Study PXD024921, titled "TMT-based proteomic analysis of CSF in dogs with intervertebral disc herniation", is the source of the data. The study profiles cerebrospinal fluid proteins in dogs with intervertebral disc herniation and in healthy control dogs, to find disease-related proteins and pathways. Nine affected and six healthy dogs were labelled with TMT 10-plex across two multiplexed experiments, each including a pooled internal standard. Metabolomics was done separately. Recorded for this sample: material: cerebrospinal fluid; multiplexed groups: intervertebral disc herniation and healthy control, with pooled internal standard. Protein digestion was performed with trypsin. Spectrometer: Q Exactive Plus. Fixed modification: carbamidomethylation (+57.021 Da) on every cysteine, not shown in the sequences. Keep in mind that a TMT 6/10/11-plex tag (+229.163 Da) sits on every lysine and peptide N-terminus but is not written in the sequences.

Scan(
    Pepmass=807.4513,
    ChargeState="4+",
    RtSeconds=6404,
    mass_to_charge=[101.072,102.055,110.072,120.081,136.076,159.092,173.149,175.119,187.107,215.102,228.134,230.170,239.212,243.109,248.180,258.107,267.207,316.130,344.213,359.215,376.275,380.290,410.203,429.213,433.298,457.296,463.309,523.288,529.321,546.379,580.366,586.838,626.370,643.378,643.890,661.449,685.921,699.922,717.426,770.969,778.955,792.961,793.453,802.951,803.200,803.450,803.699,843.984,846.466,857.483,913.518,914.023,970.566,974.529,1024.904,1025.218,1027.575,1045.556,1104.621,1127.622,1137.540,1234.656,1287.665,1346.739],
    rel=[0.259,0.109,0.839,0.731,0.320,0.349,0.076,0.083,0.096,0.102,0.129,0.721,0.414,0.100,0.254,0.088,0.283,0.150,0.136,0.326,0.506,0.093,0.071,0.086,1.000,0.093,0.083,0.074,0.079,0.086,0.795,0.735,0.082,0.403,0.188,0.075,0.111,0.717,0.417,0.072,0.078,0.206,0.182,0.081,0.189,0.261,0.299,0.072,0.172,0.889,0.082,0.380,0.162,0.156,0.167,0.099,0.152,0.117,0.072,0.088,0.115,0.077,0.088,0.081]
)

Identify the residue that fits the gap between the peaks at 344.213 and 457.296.
The gap equals 113.083 and corresponds to leucine or isoleucine (L/I), which has a residue mass of 113.084.

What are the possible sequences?
NIGGKEDLIWELLNQAQEHFGK
Reliability: 99%

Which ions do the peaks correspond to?
433.298 [y2], 857.483 [b11++], 110.072 [H immonium], 580.366 [y3], 586.838 [b7++], 120.081 [F immonium], 230.170 [whole tag], 699.922 [b9++], 376.275 [y1], 717.426 [y4], 643.378 [b8++], 914.023 [b12++], 159.092 [W immonium], 359.215 [y4++], 803.699 [parent-NH3++++ iso2], 803.450 [parent-NH3++++ iso1], 101.072 [Q immonium], 792.961 [b10++], 803.200 [parent-NH3++++], 846.466 [y5], 970.566 [b13++], 974.529 [y6], 316.130 [internal WE], 344.213 [b1], 228.134 [internal LN], 1045.556 [y7], 102.055 [E immonium], 243.109 [internal NQ], 457.296 [b2], 258.107 [internal QE], 1287.665 [y9], 429.213 [internal IWE], 802.951 [parent-H2O++++], 529.321 [b6++], 523.288 [y7++]

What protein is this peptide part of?
Transferrin-like domain-containing protein (LOC477072, A0A8I3SCJ9), residues 278 to 299 (shared; other genes: 1).

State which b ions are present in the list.
b1, b2, b6, b7, b8, b9, b10, b11, b12 and b13.

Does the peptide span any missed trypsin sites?
The missed-cleavage count is 1, with no cut after K5.

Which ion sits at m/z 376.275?
The ion observed at m/z 376.275 is y1. It represents the last residue (K), charge 1+.